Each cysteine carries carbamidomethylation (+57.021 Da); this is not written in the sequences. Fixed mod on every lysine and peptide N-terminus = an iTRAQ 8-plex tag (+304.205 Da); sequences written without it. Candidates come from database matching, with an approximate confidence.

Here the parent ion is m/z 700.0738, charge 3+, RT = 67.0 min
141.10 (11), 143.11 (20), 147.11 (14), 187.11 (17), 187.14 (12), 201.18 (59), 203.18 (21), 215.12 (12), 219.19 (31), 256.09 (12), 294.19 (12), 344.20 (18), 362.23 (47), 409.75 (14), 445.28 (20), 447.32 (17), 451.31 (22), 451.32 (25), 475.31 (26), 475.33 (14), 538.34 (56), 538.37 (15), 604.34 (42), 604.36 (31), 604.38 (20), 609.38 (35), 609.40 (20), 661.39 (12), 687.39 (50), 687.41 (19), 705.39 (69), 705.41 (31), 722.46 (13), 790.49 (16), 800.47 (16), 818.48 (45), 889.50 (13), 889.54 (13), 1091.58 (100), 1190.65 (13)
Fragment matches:
187.11 int(VS)
362.23 b1
447.32 a2
451.32 y1
475.31 b2
538.34 y2
604.36 b3
609.38 y3
687.39 b4-H2O
705.41 b4
722.46 y4
790.49 a5
800.47 b5-H2O
818.48 b5
889.54 b6
1091.58 b8
1190.65 b9
Peptide candidates: {"GLETIASDVVSLASK": "firm, 99%"}
Modifications: only the fixed ones
Theoretical neutral mass: 2097.2143 Da
Intensity explained: 52%
Protein's organism: Rattus norvegicus

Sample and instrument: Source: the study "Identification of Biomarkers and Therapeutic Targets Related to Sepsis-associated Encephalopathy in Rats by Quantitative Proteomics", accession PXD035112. The sample comes from Rattus norvegicus. Sample details: strain: Sprague-Dawley; material: whole brain tissue; time: 24 h after surgery; mixed groups: cecal ligation and puncture sepsis and sham surgery. The peptides come from proteins digested with trypsin. MS used: TripleTOF 5600.